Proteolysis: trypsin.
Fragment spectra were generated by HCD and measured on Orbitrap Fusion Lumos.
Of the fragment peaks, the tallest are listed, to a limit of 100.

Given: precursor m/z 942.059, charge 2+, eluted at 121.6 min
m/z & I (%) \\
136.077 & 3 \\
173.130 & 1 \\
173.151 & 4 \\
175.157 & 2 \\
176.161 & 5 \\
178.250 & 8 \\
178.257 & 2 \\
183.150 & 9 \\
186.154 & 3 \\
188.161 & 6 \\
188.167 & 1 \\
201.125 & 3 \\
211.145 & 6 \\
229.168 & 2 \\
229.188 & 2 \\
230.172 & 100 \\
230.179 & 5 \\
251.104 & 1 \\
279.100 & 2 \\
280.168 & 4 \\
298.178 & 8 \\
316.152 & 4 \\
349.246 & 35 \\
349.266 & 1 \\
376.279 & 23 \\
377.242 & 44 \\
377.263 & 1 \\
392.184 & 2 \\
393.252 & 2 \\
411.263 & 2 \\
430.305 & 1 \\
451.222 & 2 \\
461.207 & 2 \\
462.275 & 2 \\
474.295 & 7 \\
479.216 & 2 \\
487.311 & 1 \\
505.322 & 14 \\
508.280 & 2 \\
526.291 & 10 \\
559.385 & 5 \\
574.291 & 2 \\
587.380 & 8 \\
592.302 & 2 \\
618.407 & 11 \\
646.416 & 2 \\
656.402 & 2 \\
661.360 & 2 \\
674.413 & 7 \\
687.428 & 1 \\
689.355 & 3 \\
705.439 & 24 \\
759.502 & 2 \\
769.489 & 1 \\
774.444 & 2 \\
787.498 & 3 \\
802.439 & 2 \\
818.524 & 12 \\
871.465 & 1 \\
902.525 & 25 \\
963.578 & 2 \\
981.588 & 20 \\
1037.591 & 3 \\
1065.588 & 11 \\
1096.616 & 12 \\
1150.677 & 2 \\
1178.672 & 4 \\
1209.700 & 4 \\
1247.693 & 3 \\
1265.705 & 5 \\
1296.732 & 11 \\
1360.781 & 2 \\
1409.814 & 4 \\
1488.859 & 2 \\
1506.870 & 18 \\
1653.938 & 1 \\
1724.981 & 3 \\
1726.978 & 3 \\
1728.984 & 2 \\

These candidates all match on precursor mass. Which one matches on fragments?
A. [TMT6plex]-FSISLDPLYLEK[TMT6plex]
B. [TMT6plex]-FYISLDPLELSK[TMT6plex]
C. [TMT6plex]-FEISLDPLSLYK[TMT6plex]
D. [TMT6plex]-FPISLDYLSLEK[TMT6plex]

Answer: D
Number of matched b and y ions: 6 for A, 7 for B, 3 for C and 20 for D.

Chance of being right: 99%
Peak identities: y1 +K[TMT6plex] = 376.28 | y2 +E = 505.32 | y3 +L = 618.41 | y4 +S = 705.44 | y5 +L = 818.52 | y6 +Y = 981.59 | y7 +D = 1096.62 | y8 +L = 1209.70 | y9 +S = 1296.73 | y10 +I = 1409.81 | y11 +P = 1506.87 | b1 +[TMT6plex]-F = 377.24 | b2 +P = 474.30 | b3 +I = 587.38 | b4 +S = 674.41 | b5 +L = 787.50 | b6 +D = 902.53 | b7 +Y = 1065.59 | b8 +L = 1178.67 | b9 +S = 1265.71 | y2-H2O = 487.31 | y4-H2O = 687.43 | y6-H2O = 963.58 | y11-H2O = 1488.86 | b4-H2O = 656.40 | b5-H2O = 769.49 | b9-H2O = 1247.69 | b10-H2O = 1360.78 | a1 = 349.25 | a3 = 559.39 | a4 = 646.42 | a5 = 759.50 | a7 = 1037.59 | a8 = 1150.68 | IS-CO internal = 173.13 | PI-CO internal = 183.15 | IS internal = 201.13 | PI internal = 211.15 | DY-CO internal = 251.10 | DY internal = 279.10 | PIS-H2O internal = 280.17 | PIS internal = 298.18 | SLD internal = 316.15 | LDY internal = 392.18 | PISL internal = 411.26 | SLDY internal = 479.22 | PISLD internal = 526.29 | PISLDY internal = 689.36 | imm. Y = 136.08 | whole tag = 230.17